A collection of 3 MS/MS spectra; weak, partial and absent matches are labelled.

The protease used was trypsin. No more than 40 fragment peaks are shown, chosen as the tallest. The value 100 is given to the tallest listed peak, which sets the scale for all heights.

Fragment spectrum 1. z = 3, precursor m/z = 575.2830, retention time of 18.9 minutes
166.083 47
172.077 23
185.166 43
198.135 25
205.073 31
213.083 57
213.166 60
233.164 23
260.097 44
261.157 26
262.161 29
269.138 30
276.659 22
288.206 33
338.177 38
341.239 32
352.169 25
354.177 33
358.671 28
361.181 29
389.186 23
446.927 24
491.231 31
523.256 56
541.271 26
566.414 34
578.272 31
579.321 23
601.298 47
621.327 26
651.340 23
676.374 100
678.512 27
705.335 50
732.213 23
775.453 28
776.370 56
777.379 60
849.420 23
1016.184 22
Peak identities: 288.21 = y2 +RI; 705.34 = y5 +EQC[+57.0215]; 776.37 = y6 +A; 601.30 = y10 2+; 261.16 = b2 +LF; 523.26 = b4 +FD; 849.42 = b7 +PTQ; 233.16 = a2
Shortlist: {"LFFDPTQVAEQC[+57.0215]RI": "90%"}
Formula: C77H118N20O23S
Calculated monoisotopic mass: 1722.8399 Da
Precursor neutral mass: 1722.827 Da

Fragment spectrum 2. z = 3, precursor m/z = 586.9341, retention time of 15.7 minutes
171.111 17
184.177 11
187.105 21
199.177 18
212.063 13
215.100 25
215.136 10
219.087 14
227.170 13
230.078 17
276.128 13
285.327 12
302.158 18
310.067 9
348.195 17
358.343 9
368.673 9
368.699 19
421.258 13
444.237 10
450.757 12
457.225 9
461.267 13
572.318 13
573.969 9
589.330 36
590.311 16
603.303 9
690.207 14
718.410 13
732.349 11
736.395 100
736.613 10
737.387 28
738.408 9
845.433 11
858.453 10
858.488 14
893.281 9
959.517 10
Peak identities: 348.20 = y3 +NSK; 461.27 = y4 +I; 589.33 = y5 +Q; 736.40 = y6 +F; 368.70 = y6 2+; 230.08 = b2 +ND; 444.24 = y4-NH3; 212.06 = b2-H2O; 893.28 = b9-NH3
Shortlist: {"NDNGSSDYGIFQINSK": "90%"}
Formula: C74H111N21O29
Calculated monoisotopic mass: 1757.7857 Da
Precursor neutral mass: 1757.780 Da

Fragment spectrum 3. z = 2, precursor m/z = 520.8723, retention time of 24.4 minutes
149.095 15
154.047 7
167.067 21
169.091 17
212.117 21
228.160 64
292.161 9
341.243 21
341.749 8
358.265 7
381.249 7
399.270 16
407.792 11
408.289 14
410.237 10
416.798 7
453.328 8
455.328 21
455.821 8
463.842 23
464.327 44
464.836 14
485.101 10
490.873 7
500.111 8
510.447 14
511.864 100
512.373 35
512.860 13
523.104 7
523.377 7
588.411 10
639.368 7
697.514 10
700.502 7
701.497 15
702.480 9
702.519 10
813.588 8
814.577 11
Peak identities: none
Shortlist: no confident match
Precursor neutral mass: 1039.730 Da